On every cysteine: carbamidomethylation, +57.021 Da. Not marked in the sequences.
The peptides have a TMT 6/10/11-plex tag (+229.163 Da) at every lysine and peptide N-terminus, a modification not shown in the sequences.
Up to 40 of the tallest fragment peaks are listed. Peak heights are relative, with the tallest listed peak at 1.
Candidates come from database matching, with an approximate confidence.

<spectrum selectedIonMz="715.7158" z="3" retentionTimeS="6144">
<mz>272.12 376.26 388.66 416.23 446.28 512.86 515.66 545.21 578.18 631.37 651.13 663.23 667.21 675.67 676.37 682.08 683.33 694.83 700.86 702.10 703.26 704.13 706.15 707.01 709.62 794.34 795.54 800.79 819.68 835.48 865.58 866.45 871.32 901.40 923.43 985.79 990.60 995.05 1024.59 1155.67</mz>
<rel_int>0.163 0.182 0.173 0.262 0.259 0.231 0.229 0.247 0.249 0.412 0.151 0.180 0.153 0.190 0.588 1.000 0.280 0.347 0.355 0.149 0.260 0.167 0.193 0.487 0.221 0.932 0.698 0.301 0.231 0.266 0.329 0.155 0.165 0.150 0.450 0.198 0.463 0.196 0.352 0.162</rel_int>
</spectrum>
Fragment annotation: 416.23 is y4, 545.21 is y5, 682.08 is y6, 923.43 is y9, 1024.59 is y10, 512.86 is y10(2+), 1155.67 is y11, 578.18 is y11(2+), 901.40 is y17(2+), 794.34 is b5, 990.60 is b7, 675.67 is b11(2+), 800.79 is b13(2+), 865.58 is b14(2+), 985.79 is b17(2+), 663.23 is b4-H2O, 631.37 is b10-H2O(2+), 709.62 is p-H2O(3+)
Leading candidate: NSYSLPVMTGALHEGALR
Match probability: 0.99
Other candidates: nothing close
PTMs: only the fixed ones
Elemental formula: C91[13C]4H154N25[15N]O28S
Explained intensity: 52%
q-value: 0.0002
From protein: ATP-binding cassette sub-family A member 1 (PAPYR_655, A0ABQ8UU58)
Species: Paratrimastix pyriformis

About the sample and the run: Derived from Paratrimastix pyriformis. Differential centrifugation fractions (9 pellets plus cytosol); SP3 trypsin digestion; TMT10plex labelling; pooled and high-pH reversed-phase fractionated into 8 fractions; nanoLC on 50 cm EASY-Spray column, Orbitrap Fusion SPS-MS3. Conditions of this sample: material: cells; tmt channels: differential centrifugation subcellular fractions (LOPIT). The protease used was trypsin. Acquisition details: instrument Orbitrap Fusion, fragmentation CID. Fragment m/z values are accurate only to about 0.5.